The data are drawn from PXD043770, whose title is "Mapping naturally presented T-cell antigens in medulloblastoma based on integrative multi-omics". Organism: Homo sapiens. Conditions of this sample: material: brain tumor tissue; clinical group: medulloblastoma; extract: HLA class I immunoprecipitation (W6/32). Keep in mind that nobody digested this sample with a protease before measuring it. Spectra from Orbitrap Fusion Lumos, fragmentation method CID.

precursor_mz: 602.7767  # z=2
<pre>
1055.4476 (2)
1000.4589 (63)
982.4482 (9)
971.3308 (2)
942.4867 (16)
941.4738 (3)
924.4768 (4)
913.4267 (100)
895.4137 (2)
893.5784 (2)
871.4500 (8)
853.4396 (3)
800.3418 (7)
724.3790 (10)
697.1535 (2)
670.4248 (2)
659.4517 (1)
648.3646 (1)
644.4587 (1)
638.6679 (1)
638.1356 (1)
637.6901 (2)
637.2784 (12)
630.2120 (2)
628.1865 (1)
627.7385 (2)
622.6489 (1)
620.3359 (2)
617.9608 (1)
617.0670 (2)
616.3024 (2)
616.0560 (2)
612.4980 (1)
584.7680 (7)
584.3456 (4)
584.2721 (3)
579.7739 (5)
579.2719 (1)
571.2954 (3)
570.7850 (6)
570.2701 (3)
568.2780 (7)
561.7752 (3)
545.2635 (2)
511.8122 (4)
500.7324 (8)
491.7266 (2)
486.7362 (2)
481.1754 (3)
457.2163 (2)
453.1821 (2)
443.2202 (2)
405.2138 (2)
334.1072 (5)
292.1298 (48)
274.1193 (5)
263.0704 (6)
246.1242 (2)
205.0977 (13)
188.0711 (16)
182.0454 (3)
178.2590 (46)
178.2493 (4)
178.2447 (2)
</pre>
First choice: DM[Oxidation]AFRYLSW
Estimated confidence: almost certain, 99%
Mods: oxidation on M2
Elemental formula: C56H77N13O15S
Calculated mass: 1203.5383 Da
Bond coverage: 8 of 8
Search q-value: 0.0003
Source protein: Putative lipid scramblase CLPTM1 (CLPTM1, O96005)
Organism: Homo sapiens
Observed mass: 1203.539 Da
Residues whose order the peaks leave open: none
Ion assignments: 913.4267 b7; 1000.4589 b8; 292.1298 y2; 942.4867 y7; 205.0977 y1; 637.2784 b5; 724.3790 y5; 982.4482 b8-H2O; 871.4500 y6; 500.7324 b8++; 568.2780 y4; 800.3418 b6; 263.0704 b2; 274.1193 y2-H2O; 334.1072 b3; 924.4768 y7-H2O; 481.1754 b4; 853.4396 y6-H2O; 491.7266 b8-H2O++; 405.2138 y3; 453.1821 a4; 457.2163 b7++; 895.4137 b7-H2O; 545.2635 y8++